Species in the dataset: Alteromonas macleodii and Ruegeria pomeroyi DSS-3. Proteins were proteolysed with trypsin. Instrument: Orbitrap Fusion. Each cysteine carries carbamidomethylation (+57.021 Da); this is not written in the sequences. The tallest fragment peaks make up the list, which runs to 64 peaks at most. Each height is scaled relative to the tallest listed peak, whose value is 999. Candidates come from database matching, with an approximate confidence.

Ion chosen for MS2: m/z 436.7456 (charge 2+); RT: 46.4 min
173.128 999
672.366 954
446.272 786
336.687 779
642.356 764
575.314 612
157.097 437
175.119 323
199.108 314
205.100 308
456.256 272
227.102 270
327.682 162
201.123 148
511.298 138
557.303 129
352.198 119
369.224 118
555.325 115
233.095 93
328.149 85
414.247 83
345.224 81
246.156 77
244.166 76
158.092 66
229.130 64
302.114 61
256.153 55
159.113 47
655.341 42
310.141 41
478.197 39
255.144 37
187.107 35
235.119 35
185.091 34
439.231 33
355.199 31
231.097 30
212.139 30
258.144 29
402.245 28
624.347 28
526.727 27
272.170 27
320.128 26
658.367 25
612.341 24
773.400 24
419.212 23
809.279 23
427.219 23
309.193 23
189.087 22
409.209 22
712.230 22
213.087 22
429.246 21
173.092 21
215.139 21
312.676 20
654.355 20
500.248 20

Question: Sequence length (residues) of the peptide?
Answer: 8 residues long.

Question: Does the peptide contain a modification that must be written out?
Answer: No reportable modification.

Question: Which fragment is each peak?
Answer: y1 = 175.119; y2 = 246.156; y3 = 345.224; y4 = 446.272; y5 = 575.314; y6 = 672.366; y6^2+ = 336.687; b2 = 201.123; b4 = 427.219; y1-NH3 = 158.092; y2-NH3 = 229.130; y4-NH3 = 429.246; y5-H2O = 557.303; y6-H2O = 654.355; y6-NH3 = 655.341; y6-H2O^2+ = 327.682; b4-H2O = 409.209; a2 = 173.128; internal PE-CO = 199.108; internal ET-H2O = 213.087; internal PE = 227.102; internal ET = 231.097; internal PET-H2O = 310.141; internal PET = 328.149

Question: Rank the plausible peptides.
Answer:
1. SLPETVAR (firm, 99%)
Likely interfering peptide: TMSVSPPR (2+, m/z 437.73): b2 = 233.095; y2 = 272.170; b3 = 320.128; y3 = 369.224; y4 = 456.256; y5 = 555.325; y6 = 642.356; y7 = 773.400